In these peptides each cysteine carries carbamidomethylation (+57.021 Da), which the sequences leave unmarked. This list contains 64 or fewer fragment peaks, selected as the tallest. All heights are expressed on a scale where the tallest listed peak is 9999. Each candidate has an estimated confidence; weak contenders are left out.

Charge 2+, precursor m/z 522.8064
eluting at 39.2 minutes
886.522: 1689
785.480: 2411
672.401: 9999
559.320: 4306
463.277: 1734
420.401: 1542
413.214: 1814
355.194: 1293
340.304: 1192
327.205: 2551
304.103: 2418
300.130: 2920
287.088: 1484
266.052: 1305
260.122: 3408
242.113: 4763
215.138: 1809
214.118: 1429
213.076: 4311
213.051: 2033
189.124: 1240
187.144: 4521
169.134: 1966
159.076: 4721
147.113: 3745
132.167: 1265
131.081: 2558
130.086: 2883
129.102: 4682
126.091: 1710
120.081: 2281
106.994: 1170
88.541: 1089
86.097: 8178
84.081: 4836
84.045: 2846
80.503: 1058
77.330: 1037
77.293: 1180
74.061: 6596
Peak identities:
y1: 147.113
y5: 559.320
y6: 672.401
y7: 785.480
y8: 886.522
b2: 159.076
b3: 260.122
y1-H2O: 129.102
y1-NH3: 130.086
y9-H2O++: 463.277
b3-H2O: 242.113
b4-H2O: 355.194
a1: 74.061
a2: 131.081
internal-TL-CO: 187.144
internal-TL: 215.138
internal-NNA: 300.130
internal-LNNA: 413.214
imm K-NH3: 84.081
imm L/I: 86.097
Call: TGTLLNNAIK
Confidence: 99%
Formula: C45H81N13O15
Monoisotopic mass: 1043.5975 Da
Precursor mass error: +0.7 ppm
Matched intensity: 69%
Species: Bos taurus
Precursor neutral mass: 1043.598 Da
Cleavage: one end was not made by the enzyme

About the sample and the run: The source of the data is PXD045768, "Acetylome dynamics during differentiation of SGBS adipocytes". The sample material stems from Homo sapiens. Recorded for this sample: strain: SGBS; material: differentiating adipocytes (cells); treatment: adipogenic differentiation; extract: acetyl-lysine immunoaffinity enriched peptides. Digestion of the proteins employed trypsin. Note that the instrument was Q Exactive HF.